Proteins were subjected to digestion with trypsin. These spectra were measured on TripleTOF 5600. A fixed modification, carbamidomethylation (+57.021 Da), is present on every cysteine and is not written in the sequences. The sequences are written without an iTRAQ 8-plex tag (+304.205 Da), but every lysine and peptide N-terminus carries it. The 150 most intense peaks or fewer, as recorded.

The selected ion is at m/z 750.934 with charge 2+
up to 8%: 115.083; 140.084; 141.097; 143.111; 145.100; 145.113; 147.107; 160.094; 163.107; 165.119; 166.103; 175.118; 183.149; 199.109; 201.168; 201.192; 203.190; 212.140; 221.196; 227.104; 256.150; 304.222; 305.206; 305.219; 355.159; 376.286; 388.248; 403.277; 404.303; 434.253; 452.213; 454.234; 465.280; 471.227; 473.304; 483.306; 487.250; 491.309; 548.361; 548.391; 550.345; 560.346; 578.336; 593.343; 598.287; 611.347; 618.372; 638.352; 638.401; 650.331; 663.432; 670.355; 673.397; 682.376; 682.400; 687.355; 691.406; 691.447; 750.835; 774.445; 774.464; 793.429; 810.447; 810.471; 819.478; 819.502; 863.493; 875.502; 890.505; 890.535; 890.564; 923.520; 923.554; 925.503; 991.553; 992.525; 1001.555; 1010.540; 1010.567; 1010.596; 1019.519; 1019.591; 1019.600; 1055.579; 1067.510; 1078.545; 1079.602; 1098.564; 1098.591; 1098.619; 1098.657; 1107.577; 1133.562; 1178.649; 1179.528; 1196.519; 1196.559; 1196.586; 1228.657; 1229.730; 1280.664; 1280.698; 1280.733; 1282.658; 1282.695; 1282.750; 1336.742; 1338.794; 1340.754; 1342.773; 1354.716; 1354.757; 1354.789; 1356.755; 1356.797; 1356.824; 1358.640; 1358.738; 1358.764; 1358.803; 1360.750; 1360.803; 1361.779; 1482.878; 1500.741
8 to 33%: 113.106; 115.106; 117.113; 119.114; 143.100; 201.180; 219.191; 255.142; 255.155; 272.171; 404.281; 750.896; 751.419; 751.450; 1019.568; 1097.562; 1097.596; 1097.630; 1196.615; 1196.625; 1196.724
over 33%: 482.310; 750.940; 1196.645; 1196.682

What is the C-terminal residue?
Arginine, written R.

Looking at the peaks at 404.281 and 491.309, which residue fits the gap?
With a residue mass of 87.032, serine (S) matches the gap of 87.028.

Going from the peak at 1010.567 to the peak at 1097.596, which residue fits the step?
The difference is 87.029, which corresponds to serine (S), residue mass 87.032.

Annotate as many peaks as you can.
175.118 → y1 +R
272.171 → y2 +P
482.310 → y4 +PL
611.347 → y5 +E
682.400 → y6 +A
810.447 → y7 +Q
923.520 → y8 +L
1010.567 → y9 +S
1097.596 → y10 +S
404.281 → b1 +V
491.309 → b2 +S
578.336 → b3 +S
819.478 → b5 +LQ
890.535 → b6 +A
1019.568 → b7 +E
255.142 → y2-NH3
465.280 → y4-NH3
593.343 → y5-H2O
793.429 → y7-NH3
1079.602 → y10-H2O
473.304 → b2-H2O
1001.555 → b7-H2O
1098.619 → b8-H2O
376.286 → a1
550.345 → a3
750.940 → precursor^2+
113.106 → tag reporter
115.106 → tag reporter
117.113 → tag reporter
119.114 → tag reporter
1098.591 → y10 M+1

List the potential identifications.
VSSLQAEPLPR (99%)

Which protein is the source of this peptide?
RAB3 GTPase activating non-catalytic protein subunit 2 (RAB3GAP2, A0ABI7W399), residues 915 to 925.